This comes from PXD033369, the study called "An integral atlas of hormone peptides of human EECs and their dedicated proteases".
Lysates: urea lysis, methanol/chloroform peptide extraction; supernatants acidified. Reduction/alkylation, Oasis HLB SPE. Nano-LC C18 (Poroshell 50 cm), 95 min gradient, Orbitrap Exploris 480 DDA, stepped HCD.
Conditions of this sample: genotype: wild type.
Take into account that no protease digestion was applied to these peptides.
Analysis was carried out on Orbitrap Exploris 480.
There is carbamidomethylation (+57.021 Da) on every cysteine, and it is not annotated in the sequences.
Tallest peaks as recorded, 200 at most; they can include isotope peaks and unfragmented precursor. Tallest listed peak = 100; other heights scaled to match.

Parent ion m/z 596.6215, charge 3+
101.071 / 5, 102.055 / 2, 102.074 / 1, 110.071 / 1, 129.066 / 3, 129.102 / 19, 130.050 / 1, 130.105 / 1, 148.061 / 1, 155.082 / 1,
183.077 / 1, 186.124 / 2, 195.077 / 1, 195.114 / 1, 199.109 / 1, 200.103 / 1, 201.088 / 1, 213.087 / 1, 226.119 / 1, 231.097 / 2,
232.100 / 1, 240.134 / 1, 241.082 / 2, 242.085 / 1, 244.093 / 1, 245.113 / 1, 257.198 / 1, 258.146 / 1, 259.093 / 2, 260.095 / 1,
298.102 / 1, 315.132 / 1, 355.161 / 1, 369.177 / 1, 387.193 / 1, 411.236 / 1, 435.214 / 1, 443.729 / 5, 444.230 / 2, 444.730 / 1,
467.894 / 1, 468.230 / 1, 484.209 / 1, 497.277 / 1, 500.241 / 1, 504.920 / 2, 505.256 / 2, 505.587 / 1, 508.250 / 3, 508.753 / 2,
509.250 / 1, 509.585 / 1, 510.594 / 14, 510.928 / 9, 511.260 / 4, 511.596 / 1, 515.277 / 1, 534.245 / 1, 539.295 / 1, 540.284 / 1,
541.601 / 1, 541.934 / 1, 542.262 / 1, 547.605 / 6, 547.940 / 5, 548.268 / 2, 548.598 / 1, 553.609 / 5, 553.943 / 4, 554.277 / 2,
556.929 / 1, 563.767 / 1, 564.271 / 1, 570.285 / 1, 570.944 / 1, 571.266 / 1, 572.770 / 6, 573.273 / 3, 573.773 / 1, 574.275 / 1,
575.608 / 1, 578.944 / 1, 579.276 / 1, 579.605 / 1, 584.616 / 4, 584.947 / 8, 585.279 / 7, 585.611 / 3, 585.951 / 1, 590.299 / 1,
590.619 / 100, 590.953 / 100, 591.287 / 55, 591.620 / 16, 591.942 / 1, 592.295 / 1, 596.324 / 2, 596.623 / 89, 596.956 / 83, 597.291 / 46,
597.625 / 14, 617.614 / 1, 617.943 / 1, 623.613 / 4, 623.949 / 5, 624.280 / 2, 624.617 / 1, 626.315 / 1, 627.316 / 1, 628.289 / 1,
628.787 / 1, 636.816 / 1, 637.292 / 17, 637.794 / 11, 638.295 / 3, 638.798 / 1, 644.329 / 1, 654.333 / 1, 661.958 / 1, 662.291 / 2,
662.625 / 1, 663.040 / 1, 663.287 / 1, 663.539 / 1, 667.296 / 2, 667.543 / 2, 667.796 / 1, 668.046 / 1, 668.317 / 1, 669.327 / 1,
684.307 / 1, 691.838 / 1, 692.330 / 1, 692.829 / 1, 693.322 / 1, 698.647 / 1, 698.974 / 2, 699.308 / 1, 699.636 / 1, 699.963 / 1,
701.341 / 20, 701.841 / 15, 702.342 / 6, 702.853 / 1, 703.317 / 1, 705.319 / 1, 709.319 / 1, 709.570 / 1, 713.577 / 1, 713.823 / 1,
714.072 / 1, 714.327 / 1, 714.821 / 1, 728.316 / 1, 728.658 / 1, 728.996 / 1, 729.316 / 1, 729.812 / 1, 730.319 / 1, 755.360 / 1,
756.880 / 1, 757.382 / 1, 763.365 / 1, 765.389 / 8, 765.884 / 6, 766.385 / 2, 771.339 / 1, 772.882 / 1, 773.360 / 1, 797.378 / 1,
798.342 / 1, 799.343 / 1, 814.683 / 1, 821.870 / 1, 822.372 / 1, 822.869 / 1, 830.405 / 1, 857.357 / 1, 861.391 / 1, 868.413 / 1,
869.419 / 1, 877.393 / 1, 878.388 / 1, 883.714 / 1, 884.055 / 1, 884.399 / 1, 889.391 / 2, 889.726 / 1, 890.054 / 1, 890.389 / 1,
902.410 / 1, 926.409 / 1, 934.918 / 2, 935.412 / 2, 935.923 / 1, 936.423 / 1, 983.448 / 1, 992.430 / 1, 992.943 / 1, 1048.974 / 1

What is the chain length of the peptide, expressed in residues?
Its length is 15 residues.

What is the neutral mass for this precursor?
1786.843 Da, from (m/z − 1.00728) × 3.

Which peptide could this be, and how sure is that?
EEKKEEEGSANRRPE (almost certain)

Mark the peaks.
{"590.953": "precursor-H2O+++ 13C", "590.619": "precursor-H2O+++", "596.623": "precursor+++", "596.956": "precursor+++ 13C", "591.287": "precursor-H2O+++ 13C2", "597.291": "precursor+++ 13C2", "701.341": "y12++", "637.292": "y11++", "591.620": "precursor-H2O+++ 13C3", "701.841": "y12++ 13C", "597.625": "precursor+++ 13C3", "510.594": "y13+++", "637.794": "y11++ 13C", "510.928": "y13+++ 13C", "765.389": "y13++", "572.770": "y10++", "765.884": "y13++ 13C", "702.342": "y12++ 13C2", "443.729": "y8++", "553.609": "y14+++", "511.260": "y13+++ 13C2", "553.943": "y14+++ 13C", "638.295": "y11++ 13C2", "573.273": "y10++ 13C", "508.250": "y9++", "231.097": "a2", "102.055": "a1", "766.385": "y13++ 13C2", "444.230": "y8++ 13C", "259.093": "b2", "554.277": "y14+++ 13C2", "241.082": "b2-H2O", "508.753": "y9++ 13C", "692.829": "y12-NH3++", "497.277": "b4-H2O", "245.113": "y2", "511.596": "y13+++ 13C3", "467.894": "y12+++", "626.315": "b5-H2O", "638.798": "y11++ 13C3", "628.289": "y11-H2O++", "540.284": "y4-NH3", "756.880": "y13-NH3++", "692.330": "y12-H2O++", "902.410": "b7", "369.177": "b3-H2O", "628.787": "y11-H2O++ 13C", "257.198": "int. KK", "644.329": "b5", "148.061": "y1", "573.773": "y10++ 13C2", "763.365": "b13-H2O++", "468.230": "y12+++ 13C", "755.360": "b6-H2O", "654.333": "y5-NH3", "869.419": "y8-NH3", "444.730": "y8++ 13C2", "757.382": "y13-NH3++ 13C", "627.316": "b5-H2O 13C", "232.100": "a2 13C", "564.271": "y10-H2O++ 13C", "258.146": "b4++", "130.050": "y1-H2O", "563.767": "y10-H2O++", "242.085": "b2-H2O 13C", "435.214": "y8-NH3++", "574.275": "y10++ 13C3", "260.095": "b2 13C"}